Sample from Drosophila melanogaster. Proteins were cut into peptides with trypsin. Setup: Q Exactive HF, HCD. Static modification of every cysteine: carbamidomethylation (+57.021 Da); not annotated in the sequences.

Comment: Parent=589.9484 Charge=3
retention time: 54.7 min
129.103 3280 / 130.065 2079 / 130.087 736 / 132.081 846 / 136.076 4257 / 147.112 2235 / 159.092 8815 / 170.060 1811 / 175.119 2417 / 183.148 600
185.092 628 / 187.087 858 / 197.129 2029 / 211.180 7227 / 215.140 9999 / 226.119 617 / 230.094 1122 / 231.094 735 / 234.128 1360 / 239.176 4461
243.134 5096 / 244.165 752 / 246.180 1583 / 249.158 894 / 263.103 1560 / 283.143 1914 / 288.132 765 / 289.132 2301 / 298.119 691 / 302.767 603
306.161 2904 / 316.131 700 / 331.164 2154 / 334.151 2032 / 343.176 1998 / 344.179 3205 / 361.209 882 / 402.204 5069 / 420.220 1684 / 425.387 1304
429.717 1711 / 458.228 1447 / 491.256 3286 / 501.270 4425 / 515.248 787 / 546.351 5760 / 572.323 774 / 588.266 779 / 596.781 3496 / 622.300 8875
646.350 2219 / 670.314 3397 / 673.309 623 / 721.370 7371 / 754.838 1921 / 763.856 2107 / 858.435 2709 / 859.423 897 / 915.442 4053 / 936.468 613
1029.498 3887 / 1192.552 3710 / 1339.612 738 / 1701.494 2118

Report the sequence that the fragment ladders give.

Precursor m/z 589.9484 at 3+ works out to 1766.823 Da neutral mass.

For the y series, read from the C-terminus and start from water plus a proton (19.018):
y1 175.119: +156.101 = R
y ion 420.220: +245.101 = a gap consistent with M + N
y ion 491.256: +71.036 = A
y ion 622.300: +131.044 = M
y ion 721.370: +99.070 = V
y ion 858.435: +137.065 = H
y ion 915.442: +57.007 = G
y ion 1029.498: +114.056 = N
y ion 1192.552: +163.054 = Y
y ion 1339.612: +147.060 = F
Going from the last y ion to the whole peptide (MH+): 428.22 = an unread stretch

These singly charged ions give only part of the sequence: (428.22 Da)FYNGHVMA(245.101 Da)R.

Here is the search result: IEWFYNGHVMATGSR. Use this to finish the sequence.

IEW accounts for the 428.22 gap (calc. 428.206).
TGS accounts for the 245.101 gap (calc. 245.101).
The whole peptide comes to 1766.820 Da, against 1766.823 measured.

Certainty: 99%
Peak identities:
y1+	175.12
y4+	420.22
y5+	491.26
y6+	622.30
y7+	721.37
y8+	858.44
y8++	429.72
y9+	915.44
y9++	458.23
y10+	1029.50
y10++	515.25
y11+	1192.55
y11++	596.78
y12+	1339.61
y12++	670.31
b2+	243.13
y4-H2O+	402.20
y11-NH3++	588.27
y13-NH3++	754.84
a2+	215.14
int. EW-CO	288.13
int. EW-H2O	298.12
int. EW	316.13
imm. Y	136.08
imm. W	159.09